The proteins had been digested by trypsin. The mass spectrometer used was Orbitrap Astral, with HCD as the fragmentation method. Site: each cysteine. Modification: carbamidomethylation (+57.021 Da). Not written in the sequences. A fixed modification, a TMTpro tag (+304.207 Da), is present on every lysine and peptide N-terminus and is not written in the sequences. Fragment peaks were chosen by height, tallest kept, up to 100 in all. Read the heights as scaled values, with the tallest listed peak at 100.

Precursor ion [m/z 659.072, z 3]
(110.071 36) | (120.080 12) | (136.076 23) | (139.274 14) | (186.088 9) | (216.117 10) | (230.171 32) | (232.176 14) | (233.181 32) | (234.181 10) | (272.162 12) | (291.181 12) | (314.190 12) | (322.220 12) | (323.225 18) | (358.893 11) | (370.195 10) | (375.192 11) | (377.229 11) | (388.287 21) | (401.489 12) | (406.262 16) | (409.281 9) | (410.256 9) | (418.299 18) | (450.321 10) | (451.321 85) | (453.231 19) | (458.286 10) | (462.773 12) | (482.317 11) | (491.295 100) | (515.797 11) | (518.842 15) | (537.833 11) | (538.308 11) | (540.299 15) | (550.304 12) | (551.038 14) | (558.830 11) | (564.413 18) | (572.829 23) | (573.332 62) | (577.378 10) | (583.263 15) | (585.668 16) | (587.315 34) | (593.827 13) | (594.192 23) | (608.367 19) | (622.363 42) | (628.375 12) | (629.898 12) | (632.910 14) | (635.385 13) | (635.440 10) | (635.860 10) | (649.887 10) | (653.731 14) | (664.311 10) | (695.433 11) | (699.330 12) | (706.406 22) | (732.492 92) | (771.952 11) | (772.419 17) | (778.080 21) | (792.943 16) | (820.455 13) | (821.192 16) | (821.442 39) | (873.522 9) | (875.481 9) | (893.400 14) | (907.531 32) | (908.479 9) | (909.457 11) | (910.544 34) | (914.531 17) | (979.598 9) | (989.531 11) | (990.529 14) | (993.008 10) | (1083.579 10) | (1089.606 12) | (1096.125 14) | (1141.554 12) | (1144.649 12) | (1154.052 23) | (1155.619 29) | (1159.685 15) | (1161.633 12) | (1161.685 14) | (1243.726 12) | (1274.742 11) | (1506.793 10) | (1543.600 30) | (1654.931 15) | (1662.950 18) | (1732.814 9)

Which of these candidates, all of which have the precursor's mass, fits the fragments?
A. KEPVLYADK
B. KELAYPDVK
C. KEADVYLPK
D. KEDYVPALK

Answer: D

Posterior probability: 99%
Marked peaks:
- immonium Y, 136.08
- y1+, 451.32
- b3++, 491.30
- b4++, 572.83
- b5++, 622.36
- y3+, 635.44
- b7++, 706.41
- y4+, 732.49
- b4+, 1144.65
- b5+, 1243.73